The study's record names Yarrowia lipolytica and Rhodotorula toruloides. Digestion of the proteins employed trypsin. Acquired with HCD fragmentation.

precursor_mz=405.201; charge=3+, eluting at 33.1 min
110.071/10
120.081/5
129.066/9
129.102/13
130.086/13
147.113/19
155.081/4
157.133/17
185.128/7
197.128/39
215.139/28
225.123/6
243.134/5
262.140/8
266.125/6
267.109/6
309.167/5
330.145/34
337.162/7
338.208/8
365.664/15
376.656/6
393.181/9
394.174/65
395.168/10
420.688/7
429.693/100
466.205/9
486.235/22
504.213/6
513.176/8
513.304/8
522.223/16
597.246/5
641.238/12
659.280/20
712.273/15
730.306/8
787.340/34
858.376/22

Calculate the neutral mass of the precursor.
A neutral mass of 1212.581 Da follows from (m/z − 1.00728) × 3.

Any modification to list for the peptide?
No, there is none to report.

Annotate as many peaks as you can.
147.113 = y1 +K | 262.140 = y2 +D | 393.181 = y3 +M | 522.223 = y4 +E | 659.280 = y5 +H | 330.145 = y5^2 | 365.664 = y6^2 +A | 787.340 = y7 +G | 394.174 = y7^2 | 858.376 = y8 +A | 429.693 = y8^2 | 486.235 = y9^2 +L | 243.134 = b2 +EL | 129.102 = y1-H2O | 130.086 = y1-NH3 | 504.213 = y4-H2O | 420.688 = y8-H2O^2 | 225.123 = b2-H2O | 338.208 = b3-H2O | 215.139 = a2 | 129.066 = internal AG | 157.133 = internal LA-CO | 185.128 = internal LA | 266.125 = internal GAH | 267.109 = internal HE | 337.162 = internal AGAH | 395.168 = internal GAHE | 513.176 = internal HEMD | 110.071 = Imm-H

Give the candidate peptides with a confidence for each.
ELLAGAHEMDK
Match confidence: 0.99
Lower-ranked matches: n/a

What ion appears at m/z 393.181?
The peak at m/z 393.181 is y3: the last 3 residues (MDK), charge 1+.

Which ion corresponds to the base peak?
That's y8^2 at m/z 429.693, in other words the last 8 residues (AGAHEMDK), charge 2+.

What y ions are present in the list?
y1, y2, y3, y4, y5, y6, y7, y8 and y9.

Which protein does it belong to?
Glucose-6-phosphate isomerase (FGENESH: predicted gene_10.249, A0A0K3CQR7, Rhodotorula toruloides), residues 319 to 329 (shared; other genes: 3).